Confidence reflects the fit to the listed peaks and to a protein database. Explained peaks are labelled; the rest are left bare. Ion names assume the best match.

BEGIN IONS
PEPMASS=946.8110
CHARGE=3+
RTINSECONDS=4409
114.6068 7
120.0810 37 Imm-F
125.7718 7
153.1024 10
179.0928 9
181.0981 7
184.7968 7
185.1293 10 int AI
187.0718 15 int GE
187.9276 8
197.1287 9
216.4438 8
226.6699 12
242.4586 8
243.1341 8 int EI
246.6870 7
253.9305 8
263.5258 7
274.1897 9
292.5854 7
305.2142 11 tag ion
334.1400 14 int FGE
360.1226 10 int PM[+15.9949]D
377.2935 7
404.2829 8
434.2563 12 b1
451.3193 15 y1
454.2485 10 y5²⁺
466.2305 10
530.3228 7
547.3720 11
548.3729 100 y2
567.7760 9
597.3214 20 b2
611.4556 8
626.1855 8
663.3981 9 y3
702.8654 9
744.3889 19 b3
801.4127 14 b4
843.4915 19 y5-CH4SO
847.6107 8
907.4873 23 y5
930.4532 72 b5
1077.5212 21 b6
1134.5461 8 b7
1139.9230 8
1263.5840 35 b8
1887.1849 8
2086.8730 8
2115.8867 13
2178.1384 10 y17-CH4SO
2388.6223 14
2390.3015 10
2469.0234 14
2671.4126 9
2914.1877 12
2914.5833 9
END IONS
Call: [+304.2071]-EYFGEFGEIEAIELPM[+15.9949]DPK[+304.2071]
P(correct): 99%
Other contenders: none in contention
Chemical formula: C118[13C]14H198N22[15N]4O40S
Calculated monoisotopic mass: 2837.4330 Da
Mass error: -7.7 ppm
Matched intensity: 61%
Source protein: Heterogeneous nuclear ribonucleoprotein A/B (HNRNPAB, Q99729)
Location: 172-190
Protein's organism: Homo sapiens

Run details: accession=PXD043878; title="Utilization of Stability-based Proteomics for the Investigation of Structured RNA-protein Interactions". The analysed material came from Homo sapiens. Sample details: strain: LNCaP; material: nuclear lysate. Digestion of the proteins employed trypsin. MS/MS on Orbitrap Exploris 480, fragmentation by HCD.